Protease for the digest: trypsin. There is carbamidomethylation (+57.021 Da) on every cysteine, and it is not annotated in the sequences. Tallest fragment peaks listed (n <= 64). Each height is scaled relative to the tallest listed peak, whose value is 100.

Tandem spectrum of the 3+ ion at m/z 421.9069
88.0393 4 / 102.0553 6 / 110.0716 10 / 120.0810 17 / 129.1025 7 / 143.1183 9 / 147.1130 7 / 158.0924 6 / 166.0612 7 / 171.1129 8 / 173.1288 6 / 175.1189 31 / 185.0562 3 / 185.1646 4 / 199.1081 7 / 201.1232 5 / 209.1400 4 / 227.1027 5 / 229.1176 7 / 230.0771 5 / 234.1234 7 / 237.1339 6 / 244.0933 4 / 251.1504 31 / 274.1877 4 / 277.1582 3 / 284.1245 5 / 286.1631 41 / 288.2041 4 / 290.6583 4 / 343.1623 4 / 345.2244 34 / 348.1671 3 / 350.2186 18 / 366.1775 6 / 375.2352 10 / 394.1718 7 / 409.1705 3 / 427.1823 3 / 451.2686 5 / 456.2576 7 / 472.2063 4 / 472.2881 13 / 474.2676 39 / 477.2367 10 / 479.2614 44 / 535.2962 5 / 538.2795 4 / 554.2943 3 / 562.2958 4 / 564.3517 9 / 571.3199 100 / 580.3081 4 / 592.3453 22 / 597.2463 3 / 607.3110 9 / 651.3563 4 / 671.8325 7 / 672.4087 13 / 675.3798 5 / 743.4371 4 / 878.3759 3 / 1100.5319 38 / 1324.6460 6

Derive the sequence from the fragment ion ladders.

Given a precursor m/z of 421.9069 and a charge of 3+, the neutral mass equals 1262.699 Da.

y ladder (C-terminus first), start = water + proton (19.018):
y1 175.1189: +156.1011 = R
y2 288.2041: +113.0852 = L/I
y3 345.2244: +57.0203 = G
y4 474.2676: +129.0432 = E
y5 571.3199: +97.0523 = P
Difference between MH+ and the last y ion: 692.39 = a gap, left open

b-ion series, N-terminus onward, starting at 1.007 (a proton):
b2 251.1504: +250.1431 = a gap that fits H + L/I (order open)
b3 350.2186: +99.0682 = V
b4 479.2614: +129.0428 = E
b5 592.3453: +113.0839 = L/I

b 592.3453 plus y 571.3199 differs from the neutral mass plus two protons by 101.05 = T

These singly charged ions give only part of the sequence: <gap 250.1431>VELTPEGLR. Read L as L or I.

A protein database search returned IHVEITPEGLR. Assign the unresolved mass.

The gap of 250.1431 is IH, calculated 250.143.
Its calculated mass is 1262.698 Da, and the precursor gives 1262.699.

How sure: high, 99%
Peak assignments:
102.0553 → E immonium
110.0716 → H immonium
143.1183 → GL-CO internal
158.0924 → y1-NH3
171.1129 → GL internal
175.1189 → y1
199.1081 → TP internal
201.1232 → VE-CO internal
209.1400 → HV-CO internal
227.1027 → PE internal
229.1176 → VE internal
237.1339 → HV internal
251.1504 → b2
277.1582 → y5-H2O 2+
284.1245 → PEG internal
286.1631 → y5 2+
288.2041 → y2
345.2244 → y3
348.1671 → HVE-H2O internal
350.2186 → b3
366.1775 → HVE internal
451.2686 → a4
456.2576 → y4-H2O
474.2676 → y4
479.2614 → b4
554.2943 → y5-NH3
564.3517 → a5
571.3199 → y5
592.3453 → b5
675.3798 → b6-H2O